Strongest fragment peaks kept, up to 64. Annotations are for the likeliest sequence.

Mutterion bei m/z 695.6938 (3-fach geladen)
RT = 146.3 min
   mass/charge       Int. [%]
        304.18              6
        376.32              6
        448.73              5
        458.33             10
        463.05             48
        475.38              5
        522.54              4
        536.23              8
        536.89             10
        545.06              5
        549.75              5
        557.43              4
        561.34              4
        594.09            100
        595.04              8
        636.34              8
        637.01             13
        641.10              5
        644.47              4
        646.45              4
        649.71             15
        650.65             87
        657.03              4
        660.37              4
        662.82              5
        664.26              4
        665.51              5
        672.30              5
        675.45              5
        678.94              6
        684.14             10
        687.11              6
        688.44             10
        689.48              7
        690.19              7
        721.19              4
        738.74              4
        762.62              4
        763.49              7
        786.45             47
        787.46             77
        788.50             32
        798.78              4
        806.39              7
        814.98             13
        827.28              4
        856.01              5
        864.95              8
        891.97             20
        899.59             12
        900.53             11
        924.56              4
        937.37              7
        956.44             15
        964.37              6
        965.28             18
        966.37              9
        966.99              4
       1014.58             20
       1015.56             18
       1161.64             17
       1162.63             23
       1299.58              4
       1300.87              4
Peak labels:
  304.18 y2
  561.34 y4
  786.45 y6
  899.59 y7
  1014.58 y8
  1161.64 y9
  458.33 b2
  557.43 b3
  688.44 b4
  787.46 b5
  924.56 b6
  463.05 b6(2+)
  536.23 b7(2+)
  594.09 b8(2+)
  650.65 b9(2+)
  956.44 b14(2+)
  788.50 b5 13C
Proposed sequence: [+229.1629]-IDVMVHFDLPQQEER (confidence 99%)
PTMs: a TMT 6/10/11-plex tag on the N-terminus
Molecular formula: C89[13C]4H146N23[15N]O28S
Theoretical neutral mass: 2084.0564 Da
Precursor mass error: +1.5 ppm
Share of listed intensity explained: 59%
Bond coverage: 11 of 14
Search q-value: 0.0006
Protein: ATPase family AAA domain-containing protein 3B (ATAD3B, Q5T9A4)
Location: 467-481
Species: Homo sapiens
Observed mass: 2084.060 Da
Residues whose order the peaks leave open: I1-D2, P10-Q11, Q12-E13

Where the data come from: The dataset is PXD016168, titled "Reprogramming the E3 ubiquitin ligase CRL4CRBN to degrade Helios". The biological source of the sample is Homo sapiens. Experimental condition: run type: fraction series; strain: Jurkat; material: cells; health: T-cell acute lymphoblastic leukemia cell line; time: 4 hours; tmt channels: vehicle (DMSO) x3, ALV1 1 µM, ALV2 1 µM; fraction: 12. Cleaved with trypsin. Mass spectrometer: Orbitrap Fusion Lumos. Fragmentation method: CID. MS2 resolution: low (0.5 m/z tolerance).